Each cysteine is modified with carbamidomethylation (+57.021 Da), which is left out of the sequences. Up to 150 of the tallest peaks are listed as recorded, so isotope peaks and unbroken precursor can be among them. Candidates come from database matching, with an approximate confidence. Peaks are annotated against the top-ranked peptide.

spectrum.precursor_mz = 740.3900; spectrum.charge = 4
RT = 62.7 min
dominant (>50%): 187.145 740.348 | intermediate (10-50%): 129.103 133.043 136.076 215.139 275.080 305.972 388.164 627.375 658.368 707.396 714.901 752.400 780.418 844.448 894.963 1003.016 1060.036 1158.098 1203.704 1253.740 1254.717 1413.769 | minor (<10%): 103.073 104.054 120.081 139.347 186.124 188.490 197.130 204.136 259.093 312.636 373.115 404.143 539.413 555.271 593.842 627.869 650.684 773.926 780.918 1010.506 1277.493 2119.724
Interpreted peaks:
| m/z | ion |
|---|---|
| 593.84 | y10^2 |
| 658.37 | y11^2 +E |
| 714.90 | y12^2 +L |
| 780.42 | y13^2 +M |
| 844.45 | y14^2 +Q |
| 894.96 | y15^2 +T |
| 1010.51 | y17^2 +CA |
| 1060.04 | y18^2 +V |
| 1158.10 | y20^2 +PV |
| 275.08 | b2 +CN |
| 388.16 | b3 +L |
| 133.04 | a1 |
| 104.05 | imm M |
| 780.92 | y13^2+i |
Proposed peptide: CNLAGKPVVCATQMLESMITKPRPTR
Match confidence: fairly confident, 90%
Also possible: none
Modifications: only the fixed ones; Molecular formula: C124H216N38O37S4; Theoretical neutral mass: 2957.5071 Da; Precursor error: +8.0 ppm; Share of listed intensity explained: 34%; Cleavages seen: 11 of 25; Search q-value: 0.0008; Species: Homo sapiens; Neutral mass: 2957.531 Da

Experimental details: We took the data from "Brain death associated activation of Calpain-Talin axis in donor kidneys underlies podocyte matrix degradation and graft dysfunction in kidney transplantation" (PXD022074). Sample species: Homo sapiens. Sample conditions: run type: fraction series; material: kidney cortex biopsy, pooled; fraction: gel slice 12. Protein digestion was performed with trypsin. Acquired on Q Exactive HF.